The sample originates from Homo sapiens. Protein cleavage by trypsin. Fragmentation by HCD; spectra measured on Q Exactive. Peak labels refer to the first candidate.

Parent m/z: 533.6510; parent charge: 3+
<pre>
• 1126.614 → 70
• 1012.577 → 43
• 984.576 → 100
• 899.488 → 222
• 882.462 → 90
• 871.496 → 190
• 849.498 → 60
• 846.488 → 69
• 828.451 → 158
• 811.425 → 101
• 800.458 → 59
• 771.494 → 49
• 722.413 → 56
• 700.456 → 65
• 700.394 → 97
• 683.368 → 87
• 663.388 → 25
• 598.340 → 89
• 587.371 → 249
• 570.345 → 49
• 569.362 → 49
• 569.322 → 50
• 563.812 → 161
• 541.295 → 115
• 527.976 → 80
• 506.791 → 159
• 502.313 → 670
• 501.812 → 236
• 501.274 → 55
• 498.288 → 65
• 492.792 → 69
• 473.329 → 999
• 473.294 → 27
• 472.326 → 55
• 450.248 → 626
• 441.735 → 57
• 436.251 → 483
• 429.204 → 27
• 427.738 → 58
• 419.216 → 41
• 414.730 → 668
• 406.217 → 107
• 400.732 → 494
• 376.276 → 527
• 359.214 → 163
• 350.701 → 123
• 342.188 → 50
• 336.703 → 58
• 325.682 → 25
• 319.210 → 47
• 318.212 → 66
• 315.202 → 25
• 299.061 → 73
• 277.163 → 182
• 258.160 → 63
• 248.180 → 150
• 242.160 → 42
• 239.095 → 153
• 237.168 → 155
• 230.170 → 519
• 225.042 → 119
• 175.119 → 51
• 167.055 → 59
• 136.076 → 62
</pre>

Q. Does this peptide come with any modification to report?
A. Yes (a TMT 6/10/11-plex tag on the N-terminus and a TMT 6/10/11-plex tag on K10).

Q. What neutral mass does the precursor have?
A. 1597.931 Da = 3 × (m/z − 1.00728).

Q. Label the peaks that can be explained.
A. 230.170 -> cleaved tag | 237.168 -> y2²⁺ | 258.160 -> b2²⁺ | 342.188 -> b4-NH3²⁺ | 350.701 -> b4²⁺ | 376.276 -> y1 | 406.217 -> b5-NH3²⁺ | 414.730 -> b5²⁺ | 441.735 -> b6-NH3²⁺ | 450.248 -> b6²⁺ | 473.329 -> y2 | 498.288 -> b2-NH3 | 506.791 -> b7²⁺ | 527.976 -> p-NH3³⁺ | 563.812 -> b8²⁺ | 569.322 -> b3-NH3 | 569.362 -> y3-H2O | 570.345 -> y3-NH3 | 587.371 -> y3 | 598.340 -> y9-H2O²⁺ | 683.368 -> b4-NH3 | 700.394 -> b4 | 700.456 -> y4 | 771.494 -> y5 | 800.458 -> a5 | 811.425 -> b5-NH3 | 828.451 -> b5 | 871.496 -> a6 | 882.462 -> b6-NH3 | 899.488 -> b6 | 984.576 -> a7 | 1012.577 -> b7 | 1126.614 -> b8

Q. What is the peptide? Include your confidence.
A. (+229.16)-REANQAINPK(+229.16), very high